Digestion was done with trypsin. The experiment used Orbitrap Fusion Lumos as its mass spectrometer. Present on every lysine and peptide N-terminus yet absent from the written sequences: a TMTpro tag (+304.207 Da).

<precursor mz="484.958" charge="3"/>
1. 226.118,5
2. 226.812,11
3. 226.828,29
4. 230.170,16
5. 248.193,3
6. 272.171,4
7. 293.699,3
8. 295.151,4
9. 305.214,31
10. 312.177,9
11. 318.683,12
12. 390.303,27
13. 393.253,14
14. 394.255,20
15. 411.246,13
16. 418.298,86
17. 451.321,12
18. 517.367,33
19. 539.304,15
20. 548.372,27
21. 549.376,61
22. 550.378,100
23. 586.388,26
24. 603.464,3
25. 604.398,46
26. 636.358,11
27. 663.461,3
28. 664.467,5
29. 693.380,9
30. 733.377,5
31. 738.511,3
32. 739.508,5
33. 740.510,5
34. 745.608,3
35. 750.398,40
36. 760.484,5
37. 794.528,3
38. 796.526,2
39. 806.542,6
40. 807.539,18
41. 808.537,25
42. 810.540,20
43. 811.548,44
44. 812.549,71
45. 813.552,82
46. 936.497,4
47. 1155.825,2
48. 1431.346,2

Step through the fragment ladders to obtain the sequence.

Since the precursor at m/z 484.958 has charge 3+, its neutral mass is 1451.852 Da.

y ladder from the C-terminus, baseline water + proton = 19.018:
y2 312.177: +293.159 = a gap consistent with H + R
y3 411.246: +99.069 = V
y4 539.304: +128.058 = Q
y5 636.358: +97.054 = P
y6 693.380: +57.022 = G
y7 750.398: +57.018 = G
y 936.497: +186.099 = a gap consistent with W, or S + V
Gap from the last y ion to MH+: 516.36 = a gap consistent with L/I + V, after taking off the terminal +304.21

From the N-terminus, the b series, with one proton (1.007) as its origin:
b1 418.298: +417.291 = L/I with the terminal +304.21
b2 517.367: +99.069 = V
b3 604.398: +87.031 = S
b 760.484: +156.086 = a gap consistent with R, or G + V

b 604.398 plus y 750.398 differs from the neutral mass plus two protons by 99.07 = V

So far the sequence reads LVSVGGPQV{293.159}, with masses in place of the unread parts. Any L could be I.

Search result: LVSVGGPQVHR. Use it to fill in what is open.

HR weighs 293.160, for the gap of 293.159.
Calculated mass 1451.853 Da; observed 1451.852 Da.

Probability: 99%
Explained peaks:
295.151 y2-17
305.214 cleaved tag
312.177 y2
318.683 y5(2+)
390.303 a1
411.246 y3
418.298 b1
517.367 b2
539.304 y4
586.388 b3-18
604.398 b3
636.358 y5
693.380 y6
733.377 y7-17
750.398 y7
760.484 b5
936.497 y9